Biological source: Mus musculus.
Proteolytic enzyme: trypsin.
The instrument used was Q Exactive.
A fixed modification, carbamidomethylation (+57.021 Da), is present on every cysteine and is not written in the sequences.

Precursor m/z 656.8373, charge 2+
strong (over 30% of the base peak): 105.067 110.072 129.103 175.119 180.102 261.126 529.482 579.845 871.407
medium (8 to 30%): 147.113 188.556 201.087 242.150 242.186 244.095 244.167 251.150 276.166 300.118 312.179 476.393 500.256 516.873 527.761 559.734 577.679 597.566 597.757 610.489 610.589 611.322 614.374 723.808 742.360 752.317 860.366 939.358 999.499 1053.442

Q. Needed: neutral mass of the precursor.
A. First m/z − 1.00728, then × 2: 1311.660 Da.

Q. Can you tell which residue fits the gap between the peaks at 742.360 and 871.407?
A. Spacing 129.047 -> glutamate (E), residue mass 129.043.

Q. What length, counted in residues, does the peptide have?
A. Length: 11 residues.

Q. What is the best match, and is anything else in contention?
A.
1) AEIKEMGEIHR [0.99]

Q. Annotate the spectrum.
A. y1 at 175.119; y2 at 312.179; y5 at 611.322; y6 at 742.360; y7 at 871.407; y8 at 999.499; y8(2+) at 500.256; b2 at 201.087; immonium H at 110.072

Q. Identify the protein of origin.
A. Epithelial cell adhesion molecule (Epcam, Q99JW5), residues 301 to 311; number of other genes with the same peptide: 1.

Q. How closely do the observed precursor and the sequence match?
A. The theoretical m/z is 656.8375, which gives an error of -0.4 ppm.